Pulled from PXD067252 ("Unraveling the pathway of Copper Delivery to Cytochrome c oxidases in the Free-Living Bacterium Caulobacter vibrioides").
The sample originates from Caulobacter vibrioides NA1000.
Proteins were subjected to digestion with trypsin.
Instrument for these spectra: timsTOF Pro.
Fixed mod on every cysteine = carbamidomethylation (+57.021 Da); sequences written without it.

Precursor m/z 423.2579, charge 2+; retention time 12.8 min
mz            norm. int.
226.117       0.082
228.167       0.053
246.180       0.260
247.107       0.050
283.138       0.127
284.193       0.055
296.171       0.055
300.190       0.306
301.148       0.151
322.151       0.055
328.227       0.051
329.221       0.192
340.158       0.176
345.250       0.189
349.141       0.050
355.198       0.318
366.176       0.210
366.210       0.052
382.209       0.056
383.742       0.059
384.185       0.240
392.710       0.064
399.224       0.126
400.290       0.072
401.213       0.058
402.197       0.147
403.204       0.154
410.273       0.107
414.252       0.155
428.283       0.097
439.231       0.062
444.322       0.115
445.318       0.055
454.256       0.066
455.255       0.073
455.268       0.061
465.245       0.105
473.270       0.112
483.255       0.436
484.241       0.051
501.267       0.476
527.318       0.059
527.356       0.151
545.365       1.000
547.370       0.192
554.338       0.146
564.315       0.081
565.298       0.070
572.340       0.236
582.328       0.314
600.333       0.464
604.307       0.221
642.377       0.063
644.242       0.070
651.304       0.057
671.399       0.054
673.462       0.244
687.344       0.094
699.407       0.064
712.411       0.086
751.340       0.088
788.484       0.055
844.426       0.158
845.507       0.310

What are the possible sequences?
GDKTVVVK [0.99]

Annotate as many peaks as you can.
545.365: y5, 501.267: b5, 600.333: b6, 483.255: b5-H2O, 582.328: b6-H2O, 845.507: prec, 300.190: int(TVV), 246.180: y2, 673.462: y6, 384.185: b4-H2O, 572.340: a6, 329.221: int(KTV), 345.250: y3, 414.252: prec-H2O²⁺, 527.356: y5-H2O, 301.148: b3, 402.197: b4, 283.138: b3-H2O, 444.322: y4, 473.270: a5, 428.283: int(KTVV), 699.407: b7, 788.484: y7, 328.227: y3-NH3, 484.241: b5-NH3

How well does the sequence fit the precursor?
The calculated m/z equals 423.2582; accordingly, the error equals -0.7 ppm.

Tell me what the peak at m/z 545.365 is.
Peak at m/z 545.365, assigned y5: the last 5 residues (TVVVK), charge 1+.

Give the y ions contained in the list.
y2, y3, y4, y5, y6 and y7.

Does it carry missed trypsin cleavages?
1; cleavage was missed after K3.